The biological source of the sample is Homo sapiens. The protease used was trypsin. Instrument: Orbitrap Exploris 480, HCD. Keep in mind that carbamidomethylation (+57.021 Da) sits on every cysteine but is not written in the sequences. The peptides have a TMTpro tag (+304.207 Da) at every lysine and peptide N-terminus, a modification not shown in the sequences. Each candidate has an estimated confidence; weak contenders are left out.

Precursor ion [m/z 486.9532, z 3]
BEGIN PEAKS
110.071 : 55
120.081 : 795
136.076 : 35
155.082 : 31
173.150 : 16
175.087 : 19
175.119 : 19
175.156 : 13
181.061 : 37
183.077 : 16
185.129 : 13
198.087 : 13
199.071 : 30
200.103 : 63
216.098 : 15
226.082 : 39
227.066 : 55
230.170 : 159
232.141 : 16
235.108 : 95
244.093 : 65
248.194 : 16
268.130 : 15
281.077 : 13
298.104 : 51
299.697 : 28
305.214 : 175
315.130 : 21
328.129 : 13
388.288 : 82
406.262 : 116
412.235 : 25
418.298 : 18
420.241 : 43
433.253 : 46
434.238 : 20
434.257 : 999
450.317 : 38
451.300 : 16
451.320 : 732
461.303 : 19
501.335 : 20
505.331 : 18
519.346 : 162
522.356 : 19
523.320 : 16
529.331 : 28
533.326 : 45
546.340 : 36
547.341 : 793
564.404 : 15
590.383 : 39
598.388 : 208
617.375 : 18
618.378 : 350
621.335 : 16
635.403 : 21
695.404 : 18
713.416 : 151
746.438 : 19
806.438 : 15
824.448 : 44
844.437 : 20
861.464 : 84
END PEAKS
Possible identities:
  EIAQDFK [0.99]
PTMs: only the fixed ones | Chemical formula: C54[13C]14H109N11[15N]4O19 | Precursor error: +0.2 ppm | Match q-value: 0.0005 | Neutral mass: 1457.838 Da
Annotation: 120.081 (immonium F), 185.129 (internal-IA), 200.103 (internal-AQ), 216.098 (internal-QD-CO), 244.093 (internal-QD), 299.697 (y2++), 305.214 (whole tag), 315.130 (internal-AQD), 406.262 (a1), 412.235 (y4-H2O++), 434.257 (b1), 451.320 (y1), 519.346 (a2), 529.331 (b2-H2O), 547.341 (b2), 590.383 (a3), 598.388 (y2), 618.378 (b3), 695.404 (y3-H2O), 713.416 (y3), 746.438 (b4), 824.448 (y4-NH3), 844.437 (b5-NH3), 861.464 (b5)